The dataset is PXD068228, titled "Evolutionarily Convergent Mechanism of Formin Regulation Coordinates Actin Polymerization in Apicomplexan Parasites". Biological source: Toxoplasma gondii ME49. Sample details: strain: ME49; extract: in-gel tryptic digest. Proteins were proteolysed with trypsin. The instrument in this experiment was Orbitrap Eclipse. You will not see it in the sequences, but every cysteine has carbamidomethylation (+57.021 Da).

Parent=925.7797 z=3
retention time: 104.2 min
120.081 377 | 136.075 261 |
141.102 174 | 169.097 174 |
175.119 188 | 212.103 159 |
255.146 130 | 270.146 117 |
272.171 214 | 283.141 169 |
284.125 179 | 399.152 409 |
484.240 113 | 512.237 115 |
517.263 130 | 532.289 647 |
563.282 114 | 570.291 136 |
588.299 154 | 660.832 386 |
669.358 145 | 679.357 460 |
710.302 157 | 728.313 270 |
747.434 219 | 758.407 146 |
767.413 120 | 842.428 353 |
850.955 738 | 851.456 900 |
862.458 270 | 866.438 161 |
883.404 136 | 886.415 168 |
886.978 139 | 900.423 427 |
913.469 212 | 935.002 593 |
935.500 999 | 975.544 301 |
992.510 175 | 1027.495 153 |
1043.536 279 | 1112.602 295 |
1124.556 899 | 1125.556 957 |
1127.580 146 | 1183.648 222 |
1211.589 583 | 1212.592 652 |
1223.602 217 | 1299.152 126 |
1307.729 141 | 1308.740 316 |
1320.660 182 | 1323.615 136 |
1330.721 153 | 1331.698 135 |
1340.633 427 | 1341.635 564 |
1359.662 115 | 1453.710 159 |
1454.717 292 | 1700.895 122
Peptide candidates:
1. ASSSLAAVAAGDSSFLESPNAYFPYPR (0.99)
Theoretical neutral mass: 2774.3188 Da | Explained intensity: 44% | Cleavages seen: 14 of 26 | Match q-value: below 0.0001 | Protein's organism: Toxoplasma gondii | Residues the ladder does not order: A1-A6, V8-A9, A10-F15, P24-Y25
Matched peaks: {"120.081": "imm(F)", "136.075": "imm(Y)", "175.119": "y1", "255.146": "y2-NH3", "272.171": "y2", "283.141": "internal-PNA", "517.263": "b6", "532.289": "y4", "570.291": "b7-H2O", "588.299": "b7", "669.358": "b8-H2O", "679.357": "y5", "758.407": "b9", "842.428": "y6", "913.469": "y7", "1027.495": "y8", "1124.556": "y9", "1125.556": "y9 13C", "1211.589": "y10", "1212.592": "y10 13C", "1323.615": "y11-NH3", "1340.633": "y11", "1341.635": "y11 13C", "1453.710": "y12"}
Probably mixed in: GSITSVQAVYVPADDLTDPAPATTFAHLDATTVLSR (4+, m/z 925.97): y7 747.434, y9 975.544, y10 1112.602, y11 1183.648, y12 1330.721, y16 1700.895